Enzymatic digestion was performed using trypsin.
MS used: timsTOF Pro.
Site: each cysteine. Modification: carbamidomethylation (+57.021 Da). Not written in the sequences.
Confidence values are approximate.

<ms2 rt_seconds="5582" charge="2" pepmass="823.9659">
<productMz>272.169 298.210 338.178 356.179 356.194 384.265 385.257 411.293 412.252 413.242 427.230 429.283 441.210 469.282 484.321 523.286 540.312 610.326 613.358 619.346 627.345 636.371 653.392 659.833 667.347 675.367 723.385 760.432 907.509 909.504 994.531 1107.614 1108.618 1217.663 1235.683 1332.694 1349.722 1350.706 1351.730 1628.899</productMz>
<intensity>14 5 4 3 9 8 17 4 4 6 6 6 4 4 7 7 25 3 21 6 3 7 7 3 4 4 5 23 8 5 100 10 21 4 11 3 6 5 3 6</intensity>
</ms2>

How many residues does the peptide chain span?
The peptide has 14 residues.

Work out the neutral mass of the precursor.
Take the m/z, subtract 1.00728, multiply what remains by 2, and you get 1645.917 Da.

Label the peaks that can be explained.
272.169 → y2 +PR
385.257 → y3 +I
484.321 → y4 +V
613.358 → y5 +E
760.432 → y6 +F
907.509 → y7 +F
994.531 → y8 +S
1107.614 → y9 +I
1235.683 → y10 +Q
1349.722 → y11 +N
675.367 → y11^2+
298.210 → b3 +ALI
412.252 → b4 +N
540.312 → b5 +Q
653.392 → b6 +I
1217.663 → y10-H2O
1332.694 → y11-NH3
723.385 → y12-NH3^2+
523.286 → b5-NH3
636.371 → b6-NH3
356.194 → internal INQ

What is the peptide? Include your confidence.
ALINQISFFEVIPR (confident, 99%)

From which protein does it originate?
C3/C5 convertase (F1DRC4, Oncorhynchus mykiss), residues 279 to 292; number of other genes with the same peptide: 3.

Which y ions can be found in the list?
y2, y3, y4, y5, y6, y7, y8, y9, y10 and y11.

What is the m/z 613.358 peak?
The ion observed at m/z 613.358 is y5. It represents the last 5 residues (EVIPR), charge 1+.

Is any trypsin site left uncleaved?
There are none.